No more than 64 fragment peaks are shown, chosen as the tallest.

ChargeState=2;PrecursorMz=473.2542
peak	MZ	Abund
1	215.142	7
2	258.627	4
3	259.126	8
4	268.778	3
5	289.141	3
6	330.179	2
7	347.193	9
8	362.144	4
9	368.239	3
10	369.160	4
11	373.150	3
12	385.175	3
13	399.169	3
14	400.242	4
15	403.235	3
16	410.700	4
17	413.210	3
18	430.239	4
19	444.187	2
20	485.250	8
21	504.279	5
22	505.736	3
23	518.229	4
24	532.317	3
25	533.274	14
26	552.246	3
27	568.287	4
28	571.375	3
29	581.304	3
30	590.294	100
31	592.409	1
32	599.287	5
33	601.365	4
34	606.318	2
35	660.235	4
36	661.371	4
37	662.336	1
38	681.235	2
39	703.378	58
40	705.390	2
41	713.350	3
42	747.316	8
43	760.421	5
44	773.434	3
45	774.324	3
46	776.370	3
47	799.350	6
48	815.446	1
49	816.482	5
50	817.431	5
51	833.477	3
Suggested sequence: ELLGWEAK (prob. 98%)
Calculated monoisotopic mass: 944.4967 Da
Explained intensity: 57%
Identified fragments: y5 590.294; y6 703.378; y4 533.274; y3 347.193; a2 215.142; y4-NH3 2+ 258.627; int. GWE 373.150; b5-H2O 581.304; int. GWEA 444.187

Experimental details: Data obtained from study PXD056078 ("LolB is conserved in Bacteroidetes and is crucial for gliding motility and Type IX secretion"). This sample is of Flavobacterium johnsoniae origin. Proteins were digested with trypsin. The peptides were measured on timsTOF Pro.